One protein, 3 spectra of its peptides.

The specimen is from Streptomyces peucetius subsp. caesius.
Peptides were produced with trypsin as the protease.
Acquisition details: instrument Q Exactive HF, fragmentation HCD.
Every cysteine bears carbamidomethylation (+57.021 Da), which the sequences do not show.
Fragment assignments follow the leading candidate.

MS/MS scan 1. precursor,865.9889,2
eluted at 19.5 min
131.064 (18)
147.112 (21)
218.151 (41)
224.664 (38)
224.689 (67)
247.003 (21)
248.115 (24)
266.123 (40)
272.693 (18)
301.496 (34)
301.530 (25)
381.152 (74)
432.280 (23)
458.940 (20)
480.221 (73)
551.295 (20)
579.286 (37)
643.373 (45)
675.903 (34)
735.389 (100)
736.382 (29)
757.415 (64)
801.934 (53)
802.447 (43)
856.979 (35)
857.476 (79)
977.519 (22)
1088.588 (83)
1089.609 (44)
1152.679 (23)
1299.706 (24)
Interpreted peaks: y_1 (147.112) | y_2 (218.151) | b_3-H2O (248.115) | b_3 (266.123) | b_4 (381.152) | y_4 (432.280) | b_5 (480.221) | a_6 (551.295) | b_6 (579.286) | y_6 (643.373) | y_12 2+ (675.903) | b_7 (735.389) | b_14 2+ (757.415) | precursor-H2O 2+ (856.979) | precursor-NH3 2+ (857.476) | b_10 (1088.588) | y_10 (1152.679) | b_12 (1299.706)
Likeliest peptide: AGHDVVRPQKPNTIAK [99%]

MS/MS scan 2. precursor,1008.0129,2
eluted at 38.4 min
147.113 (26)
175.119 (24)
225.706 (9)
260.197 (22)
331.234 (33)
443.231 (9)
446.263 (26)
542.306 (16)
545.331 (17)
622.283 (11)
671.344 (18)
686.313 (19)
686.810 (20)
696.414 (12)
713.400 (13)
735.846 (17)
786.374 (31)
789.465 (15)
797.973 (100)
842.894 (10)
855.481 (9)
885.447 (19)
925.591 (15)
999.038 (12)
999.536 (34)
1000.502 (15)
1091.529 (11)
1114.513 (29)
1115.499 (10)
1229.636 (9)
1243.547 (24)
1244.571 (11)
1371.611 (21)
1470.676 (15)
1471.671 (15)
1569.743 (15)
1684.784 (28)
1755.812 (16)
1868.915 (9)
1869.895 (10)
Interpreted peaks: y_1 (147.113) | y_2 (260.197) | y_3 (331.234) | b_5 (443.231) | y_4 (446.263) | b_6 (542.306) | y_5 (545.331) | b_12 2+ (622.283) | b_7 (671.344) | b_13 2+ (686.313) | b_13 2+ 13C (686.810) | b_14 2+ (735.846) | b_8 (786.374) | b_16 2+ (842.894) | b_9 (885.447) | b_11 (1114.513) | y_11 (1229.636) | b_12 (1243.547) | b_13 (1371.611) | b_14 (1470.676) | b_14 13C (1471.671) | b_15 (1569.743) | b_16 (1684.784) | b_17 (1755.812) | b_18 (1868.915)
Likeliest peptide: RTGGAVEDVNDEQVVDAIK [99%]

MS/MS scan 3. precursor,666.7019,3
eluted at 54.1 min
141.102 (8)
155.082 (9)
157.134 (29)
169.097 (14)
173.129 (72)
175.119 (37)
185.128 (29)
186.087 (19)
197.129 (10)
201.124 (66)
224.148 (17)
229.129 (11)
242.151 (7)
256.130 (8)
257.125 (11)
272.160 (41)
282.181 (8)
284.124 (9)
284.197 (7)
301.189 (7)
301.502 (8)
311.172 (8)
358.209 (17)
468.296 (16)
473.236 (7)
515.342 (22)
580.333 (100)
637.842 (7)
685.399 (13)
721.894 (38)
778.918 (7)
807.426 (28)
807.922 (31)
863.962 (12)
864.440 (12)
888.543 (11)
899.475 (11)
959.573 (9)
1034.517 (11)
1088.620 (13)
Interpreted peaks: internal PA-CO (141.102) | internal GP (155.082) | internal LA-CO (157.134) | internal PA (169.097) | a_2 (173.129) | y_1 (175.119) | internal LA (185.128) | b_2 (201.124) | internal AIG (242.151) | b_3 (272.160) | internal PAD (284.124) | y_4 (515.342) | y_10 2+ (580.333) | y_11 2+ (637.842) | y_13 2+ (721.894) | y_14 2+ (778.918) | y_15 2+ (807.426) | y_15 2+ 13C (807.922) | y_16 2+ (863.962) | y_17 2+ (899.475)
Likeliest peptide: SLAIGNPADGPYVLDIARR [99%]

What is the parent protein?
Threonine synthase (thrC, A0ABY6I7D7).

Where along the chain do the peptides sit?
AGHDVVRPQKPNTIAK (312-327), SLAIGNPADGPYVLDIARR (328-346), RTGGAVEDVNDEQVVDAIK (346-364).

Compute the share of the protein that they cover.
53 of 439 residues (12%).